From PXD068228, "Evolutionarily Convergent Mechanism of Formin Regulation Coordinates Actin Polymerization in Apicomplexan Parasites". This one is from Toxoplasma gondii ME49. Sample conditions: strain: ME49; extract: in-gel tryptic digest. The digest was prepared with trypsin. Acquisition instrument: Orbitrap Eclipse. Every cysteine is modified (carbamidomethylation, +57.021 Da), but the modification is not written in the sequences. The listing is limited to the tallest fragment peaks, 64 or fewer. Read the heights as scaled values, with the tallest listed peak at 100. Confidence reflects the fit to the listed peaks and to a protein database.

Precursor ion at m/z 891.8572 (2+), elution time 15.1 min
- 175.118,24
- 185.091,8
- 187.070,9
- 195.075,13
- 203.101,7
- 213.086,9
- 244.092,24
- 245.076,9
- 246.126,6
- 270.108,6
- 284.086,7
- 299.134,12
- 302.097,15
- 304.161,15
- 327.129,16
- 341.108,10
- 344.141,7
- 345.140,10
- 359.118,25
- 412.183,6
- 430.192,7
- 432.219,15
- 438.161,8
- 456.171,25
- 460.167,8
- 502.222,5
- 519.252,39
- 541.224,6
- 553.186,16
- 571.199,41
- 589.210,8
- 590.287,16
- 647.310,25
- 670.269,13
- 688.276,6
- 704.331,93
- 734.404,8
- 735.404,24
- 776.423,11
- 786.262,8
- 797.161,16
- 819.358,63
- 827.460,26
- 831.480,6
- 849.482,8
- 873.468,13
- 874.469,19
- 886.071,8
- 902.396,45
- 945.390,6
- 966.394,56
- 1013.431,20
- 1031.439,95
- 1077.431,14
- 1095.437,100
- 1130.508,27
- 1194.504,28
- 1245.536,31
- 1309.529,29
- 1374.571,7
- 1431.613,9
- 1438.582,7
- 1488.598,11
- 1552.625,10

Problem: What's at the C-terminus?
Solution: R = arginine.

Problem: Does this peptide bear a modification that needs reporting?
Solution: Yes. Modification(s): oxidation on M9.

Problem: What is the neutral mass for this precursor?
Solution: 1781.700 Da. Working: subtract the proton mass 1.00728 from the m/z, then multiply by 2.

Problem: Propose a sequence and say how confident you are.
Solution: ETGGEDVEM(ox)DGGASQER (prob. 99%)

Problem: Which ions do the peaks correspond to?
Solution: 175.118 = y1, 304.161 = y2, 432.219 = y3, 519.252 = y4, 590.287 = y5, 647.310 = y6, 704.331 = y7, 819.358 = y8, 966.394 = y9, 1095.437 = y10, 1194.504 = y11, 1309.529 = y12, 1438.582 = y13, 1552.625 = y15, 345.140 = b4, 589.210 = b6, 688.276 = b7, 502.222 = y4-NH3, 902.396 = y9-CH4SO, 1031.439 = y10-CH4SO, 1077.431 = y10-H2O, 1130.508 = y11-CH4SO, 1245.536 = y12-CH4SO, 1374.571 = y13-CH4SO, 213.086 = b2-H2O, 270.108 = b3-H2O, 327.129 = b4-H2O, 456.171 = b5-H2O, 571.199 = b6-H2O, 670.269 = b7-H2O, 203.101 = a2, 187.070 = GE internal, 244.092 = GGE internal, 245.076 = ED internal, 284.086 = GED-H2O internal, 302.097 = GED internal, 359.118 = GGED internal

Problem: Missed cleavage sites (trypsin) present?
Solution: No, none.

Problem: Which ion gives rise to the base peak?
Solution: The peak at m/z 1095.437 is y10: the last 10 residues (EMDGGASQER), charge 1+.

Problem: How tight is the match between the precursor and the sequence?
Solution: From the calculated m/z, 891.8578, an error of -0.6 ppm follows.